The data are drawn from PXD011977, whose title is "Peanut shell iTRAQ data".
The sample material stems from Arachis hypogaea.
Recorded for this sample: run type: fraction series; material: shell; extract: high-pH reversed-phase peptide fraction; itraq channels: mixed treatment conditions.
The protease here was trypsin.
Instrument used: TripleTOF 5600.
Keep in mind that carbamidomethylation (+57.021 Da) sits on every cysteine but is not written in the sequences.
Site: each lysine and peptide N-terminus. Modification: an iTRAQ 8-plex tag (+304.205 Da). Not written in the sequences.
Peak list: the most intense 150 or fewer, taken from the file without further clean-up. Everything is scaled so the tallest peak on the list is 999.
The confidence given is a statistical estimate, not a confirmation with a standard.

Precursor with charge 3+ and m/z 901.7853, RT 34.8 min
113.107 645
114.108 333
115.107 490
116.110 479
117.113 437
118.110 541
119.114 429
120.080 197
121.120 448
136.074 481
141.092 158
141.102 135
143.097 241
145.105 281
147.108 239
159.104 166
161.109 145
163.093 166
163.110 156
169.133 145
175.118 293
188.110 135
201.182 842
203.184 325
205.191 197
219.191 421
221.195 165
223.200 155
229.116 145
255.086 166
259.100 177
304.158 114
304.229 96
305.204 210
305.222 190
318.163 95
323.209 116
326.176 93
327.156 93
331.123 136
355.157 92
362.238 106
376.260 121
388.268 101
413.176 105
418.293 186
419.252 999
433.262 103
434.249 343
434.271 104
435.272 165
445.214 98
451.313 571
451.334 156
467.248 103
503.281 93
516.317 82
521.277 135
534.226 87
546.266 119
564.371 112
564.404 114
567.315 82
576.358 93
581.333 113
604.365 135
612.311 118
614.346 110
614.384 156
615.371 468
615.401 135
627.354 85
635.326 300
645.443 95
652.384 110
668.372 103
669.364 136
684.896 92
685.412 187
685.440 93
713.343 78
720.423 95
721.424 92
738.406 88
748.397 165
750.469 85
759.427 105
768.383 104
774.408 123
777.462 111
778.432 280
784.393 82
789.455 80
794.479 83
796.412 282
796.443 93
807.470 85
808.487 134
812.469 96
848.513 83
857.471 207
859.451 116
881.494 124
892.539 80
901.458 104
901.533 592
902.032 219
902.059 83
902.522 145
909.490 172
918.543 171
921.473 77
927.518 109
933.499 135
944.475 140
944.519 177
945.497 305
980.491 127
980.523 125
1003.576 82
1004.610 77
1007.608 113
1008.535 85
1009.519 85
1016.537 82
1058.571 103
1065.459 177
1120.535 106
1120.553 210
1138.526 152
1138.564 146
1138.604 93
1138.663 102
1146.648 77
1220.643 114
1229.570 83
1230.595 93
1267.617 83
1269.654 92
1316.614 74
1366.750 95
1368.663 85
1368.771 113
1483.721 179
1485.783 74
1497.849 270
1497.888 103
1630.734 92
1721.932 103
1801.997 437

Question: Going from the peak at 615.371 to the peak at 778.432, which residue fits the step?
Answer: That is a gap of 163.061, so it matches tyrosine (Y) (residue mass 163.063).

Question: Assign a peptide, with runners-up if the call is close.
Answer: NPVYSDTGMVDYLSGDAYK, 99%

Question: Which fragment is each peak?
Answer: 113.107 (tag reporter); 114.108 (tag reporter); 115.107 (tag reporter); 116.110 (tag reporter); 117.113 (tag reporter); 118.110 (tag reporter); 119.114 (tag reporter); 121.120 (tag reporter); 136.074 (imm. Y); 331.123 (internal SGDA); 419.252 (b1); 451.313 (y1); 614.384 (y2); 615.371 (b3); 685.412 (y3); 778.432 (b4); 857.471 (y5); 944.475 (y6); 980.491 (b6); 1120.553 (b8-H2O); 1138.564 (b8); 1220.643 (y8); 1368.663 (b10); 1483.721 (b11)